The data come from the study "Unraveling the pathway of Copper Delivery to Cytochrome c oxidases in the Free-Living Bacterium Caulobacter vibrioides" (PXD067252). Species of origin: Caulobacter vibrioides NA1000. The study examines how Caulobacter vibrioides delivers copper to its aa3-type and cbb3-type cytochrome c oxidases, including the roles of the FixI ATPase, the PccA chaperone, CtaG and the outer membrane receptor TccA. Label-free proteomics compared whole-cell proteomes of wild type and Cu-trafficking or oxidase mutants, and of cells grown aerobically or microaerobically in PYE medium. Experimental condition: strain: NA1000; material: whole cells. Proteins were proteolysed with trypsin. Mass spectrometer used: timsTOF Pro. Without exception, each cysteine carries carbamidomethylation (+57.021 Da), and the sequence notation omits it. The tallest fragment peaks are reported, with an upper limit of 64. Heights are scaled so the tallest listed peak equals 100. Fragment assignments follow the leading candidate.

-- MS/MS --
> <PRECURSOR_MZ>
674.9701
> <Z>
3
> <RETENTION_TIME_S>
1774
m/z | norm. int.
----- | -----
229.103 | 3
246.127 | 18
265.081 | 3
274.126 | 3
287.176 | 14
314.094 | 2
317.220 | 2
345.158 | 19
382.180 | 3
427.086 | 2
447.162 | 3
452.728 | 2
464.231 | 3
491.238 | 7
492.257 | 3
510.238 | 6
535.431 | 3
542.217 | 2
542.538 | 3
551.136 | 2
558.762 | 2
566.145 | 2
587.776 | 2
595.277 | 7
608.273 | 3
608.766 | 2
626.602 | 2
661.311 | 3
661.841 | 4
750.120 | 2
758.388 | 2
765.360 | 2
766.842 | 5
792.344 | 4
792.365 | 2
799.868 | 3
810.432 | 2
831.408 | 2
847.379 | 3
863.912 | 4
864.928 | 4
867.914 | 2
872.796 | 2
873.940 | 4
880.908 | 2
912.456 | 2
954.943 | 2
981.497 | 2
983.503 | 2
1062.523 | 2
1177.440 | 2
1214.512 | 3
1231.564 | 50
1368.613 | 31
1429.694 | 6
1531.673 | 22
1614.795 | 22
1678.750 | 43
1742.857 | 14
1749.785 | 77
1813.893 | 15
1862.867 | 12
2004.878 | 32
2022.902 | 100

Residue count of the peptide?
Peptide length = 16 residues.

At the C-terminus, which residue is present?
That is arginine (R).

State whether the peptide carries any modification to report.
None to report.

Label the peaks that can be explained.
287.176 is y4++ | 452.728 is y7++ +ESD | 510.238 is y8++ +D | 1231.564 is y10 +PD | 1368.613 is y11 +H | 1531.673 is y12 +Y | 1678.750 is y13 +F | 1749.785 is y14 +A | 1862.867 is y15 +L | 274.126 is b2 +CL | 345.158 is b3 +A | 792.344 is b6 +FYH | 758.388 is y6-NH3 | 1214.512 is y10-NH3 | 246.127 is a2 | 2022.902 is parent

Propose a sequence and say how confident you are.
CLAFYHPDDESDLRER
Reliability: 99%

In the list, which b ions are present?
b2, b3 and b6.